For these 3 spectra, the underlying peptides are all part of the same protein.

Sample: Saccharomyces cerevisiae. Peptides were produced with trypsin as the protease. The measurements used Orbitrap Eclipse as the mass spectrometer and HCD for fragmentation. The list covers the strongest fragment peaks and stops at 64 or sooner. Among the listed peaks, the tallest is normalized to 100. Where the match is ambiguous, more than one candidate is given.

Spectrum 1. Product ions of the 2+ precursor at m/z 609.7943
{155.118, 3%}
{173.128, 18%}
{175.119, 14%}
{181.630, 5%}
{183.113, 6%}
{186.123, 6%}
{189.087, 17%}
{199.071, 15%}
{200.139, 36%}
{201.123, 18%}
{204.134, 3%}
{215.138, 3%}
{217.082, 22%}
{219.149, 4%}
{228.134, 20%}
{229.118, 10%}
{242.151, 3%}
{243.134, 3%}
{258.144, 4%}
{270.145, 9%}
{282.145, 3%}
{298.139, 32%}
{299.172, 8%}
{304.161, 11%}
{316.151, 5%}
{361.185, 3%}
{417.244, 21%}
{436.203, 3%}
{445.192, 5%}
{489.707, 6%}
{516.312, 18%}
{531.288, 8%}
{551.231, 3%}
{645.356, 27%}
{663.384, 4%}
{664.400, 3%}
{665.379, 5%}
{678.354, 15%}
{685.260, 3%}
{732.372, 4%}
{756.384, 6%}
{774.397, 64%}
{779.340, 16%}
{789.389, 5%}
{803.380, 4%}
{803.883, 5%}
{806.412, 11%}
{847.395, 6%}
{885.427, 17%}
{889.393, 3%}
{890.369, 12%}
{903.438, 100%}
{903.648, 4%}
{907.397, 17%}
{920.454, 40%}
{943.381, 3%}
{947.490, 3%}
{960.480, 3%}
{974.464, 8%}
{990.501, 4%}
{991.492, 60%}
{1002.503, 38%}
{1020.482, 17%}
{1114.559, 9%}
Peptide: DTVEEEVLER
Chance of being right: 99%
Runners-up: -
Assignments:
- y(1), 175.119
- y(2), 304.161
- y(3), 417.244
- y(4), 516.312
- y(5), 645.356
- y(6), 774.397
- y(7), 903.438
- y(8), 1002.503
- b(2), 217.082
- b(3), 316.151
- b(4), 445.192
- y(6)-18, 756.384
- y(7)-18, 885.427
- b(2)-18, 199.071
- b(3)-18, 298.139
- b(6)-18, 685.260
- a(2), 189.087
- TV-28 internal, 173.128
- TV-18 internal, 183.113
- TV internal, 201.123
- LE-28 internal, 215.138
- VE internal, 229.118
- LE internal, 243.134

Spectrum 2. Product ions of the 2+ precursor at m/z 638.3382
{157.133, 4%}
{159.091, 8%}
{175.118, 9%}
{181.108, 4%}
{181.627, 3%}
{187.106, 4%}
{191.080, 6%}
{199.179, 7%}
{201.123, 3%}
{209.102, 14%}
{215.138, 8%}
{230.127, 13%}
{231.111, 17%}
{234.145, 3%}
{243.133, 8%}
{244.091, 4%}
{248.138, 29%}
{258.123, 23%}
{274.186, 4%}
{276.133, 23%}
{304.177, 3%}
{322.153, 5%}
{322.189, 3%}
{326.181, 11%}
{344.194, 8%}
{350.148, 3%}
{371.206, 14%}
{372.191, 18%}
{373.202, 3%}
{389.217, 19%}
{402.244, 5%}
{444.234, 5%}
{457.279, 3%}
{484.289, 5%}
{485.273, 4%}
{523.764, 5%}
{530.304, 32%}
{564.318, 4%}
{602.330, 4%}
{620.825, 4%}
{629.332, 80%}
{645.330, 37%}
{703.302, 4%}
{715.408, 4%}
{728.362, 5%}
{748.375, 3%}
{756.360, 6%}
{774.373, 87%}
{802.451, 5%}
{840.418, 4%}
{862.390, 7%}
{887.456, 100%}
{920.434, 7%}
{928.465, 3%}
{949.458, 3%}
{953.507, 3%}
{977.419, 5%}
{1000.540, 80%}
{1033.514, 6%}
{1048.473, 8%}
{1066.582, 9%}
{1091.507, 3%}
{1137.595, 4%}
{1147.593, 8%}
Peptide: QFIIEDQQVR
Chance of being right: 99%
Runners-up: -
Assignments:
- y(1), 175.118
- y(2), 274.186
- y(3), 402.244
- y(4), 530.304
- y(5), 645.330
- y(6), 774.373
- y(7), 887.456
- y(7)^2, 444.234
- y(8), 1000.540
- b(2), 276.133
- b(3), 389.217
- y(6)-18, 756.360
- b(2)-18, 258.123
- b(3)-18, 371.206
- b(3)-17, 372.191
- b(4)-18, 484.289
- b(4)-17, 485.273
- b(6)-18, 728.362
- a(2), 248.138
- prec-18^2, 629.332
- IE-28 internal, 215.138
- IE internal, 243.133
- DQ internal, 244.091

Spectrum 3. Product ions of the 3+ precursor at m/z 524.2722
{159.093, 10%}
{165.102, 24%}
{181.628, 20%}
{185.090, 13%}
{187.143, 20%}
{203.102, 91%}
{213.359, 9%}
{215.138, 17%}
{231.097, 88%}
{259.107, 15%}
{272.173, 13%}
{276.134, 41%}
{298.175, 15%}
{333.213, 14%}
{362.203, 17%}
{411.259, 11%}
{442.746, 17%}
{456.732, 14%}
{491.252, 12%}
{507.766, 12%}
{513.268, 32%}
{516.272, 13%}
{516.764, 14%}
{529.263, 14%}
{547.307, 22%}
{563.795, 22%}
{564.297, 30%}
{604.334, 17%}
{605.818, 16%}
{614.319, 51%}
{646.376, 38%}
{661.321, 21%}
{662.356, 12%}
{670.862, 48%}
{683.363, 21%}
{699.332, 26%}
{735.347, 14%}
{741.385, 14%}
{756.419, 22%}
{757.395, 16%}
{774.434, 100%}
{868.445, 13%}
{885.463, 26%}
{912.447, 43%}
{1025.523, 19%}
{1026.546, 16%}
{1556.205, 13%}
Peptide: TELTTIGNHIESQK
Chance of being right: 99%
Runners-up: -
Assignments:
- y(3), 362.203
- y(4), 491.252
- y(5), 604.334
- y(6), 741.385
- y(8), 912.447
- y(8)^2, 456.732
- y(9), 1025.523
- y(9)^2, 513.268
- y(10)^2, 563.795
- y(11)^2, 614.319
- y(12)^2, 670.862
- b(2), 231.097
- y(11)-17^2, 605.818
- y(12)-17^2, 662.356
- a(2), 203.102
- LT-28 internal, 187.143
- LT internal, 215.138
- y(10)^2+i, 564.297

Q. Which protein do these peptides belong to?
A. Chromo domain-containing protein 1 (CHD1, P32657).

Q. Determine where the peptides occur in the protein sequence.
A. QFIIEDQQVR (248-257), DTVEEEVLER (823-832), TELTTIGNHIESQK (1410-1423).

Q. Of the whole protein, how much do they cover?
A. Coverage by residue: 34 of 1468 (2%).